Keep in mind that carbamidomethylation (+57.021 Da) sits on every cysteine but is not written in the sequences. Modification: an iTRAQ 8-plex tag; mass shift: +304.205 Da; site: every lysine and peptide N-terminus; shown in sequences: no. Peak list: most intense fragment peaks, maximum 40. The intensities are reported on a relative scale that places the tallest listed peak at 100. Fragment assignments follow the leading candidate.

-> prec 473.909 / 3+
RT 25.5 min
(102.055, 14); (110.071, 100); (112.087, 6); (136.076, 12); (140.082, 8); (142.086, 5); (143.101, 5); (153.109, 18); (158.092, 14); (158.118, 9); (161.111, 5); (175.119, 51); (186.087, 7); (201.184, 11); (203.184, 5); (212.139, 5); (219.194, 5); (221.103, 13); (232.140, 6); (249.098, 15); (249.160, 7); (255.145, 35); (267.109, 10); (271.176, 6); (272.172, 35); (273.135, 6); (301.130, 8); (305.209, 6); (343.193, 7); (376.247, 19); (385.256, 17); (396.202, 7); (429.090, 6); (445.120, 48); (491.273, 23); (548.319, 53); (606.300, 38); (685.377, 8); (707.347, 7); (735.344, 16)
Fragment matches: y1 +R (175.119), y2 +P (272.172), y3 +I (385.256), y4 +Y (548.319), y5 +H (685.377), y5^2+ (343.193), b1 +A (376.247), b2 +D (491.273), b3 +D (606.300), b4 +E (735.344), y1-NH3 (158.092), y2-NH3 (255.145), a4 (707.347), internal EH-H2O (249.098), internal EH (267.109), internal HY-CO (273.135), internal HY (301.130), imm E (102.055), imm H (110.071), imm R-NH3 (112.087), imm Y (136.076), whole tag (305.209)
Putative peptide: ADDEHYIPR, very high, 99%
Modifications: only the fixed ones | Chemical formula: C55[13C]7H94N17[15N]O20 | Share of listed intensity explained: 74% | Bonds covered: 8 of 8 | Observed mass: 1418.705 Da

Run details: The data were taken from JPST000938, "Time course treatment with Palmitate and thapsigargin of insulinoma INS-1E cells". The sample comes from Rattus rattus. Sample conditions: material: INS-1E insulinoma cells; strain: INS-1E. The digesting enzyme was trypsin. Which instrument and fragmentation? LTQ Orbitrap Velos and HCD.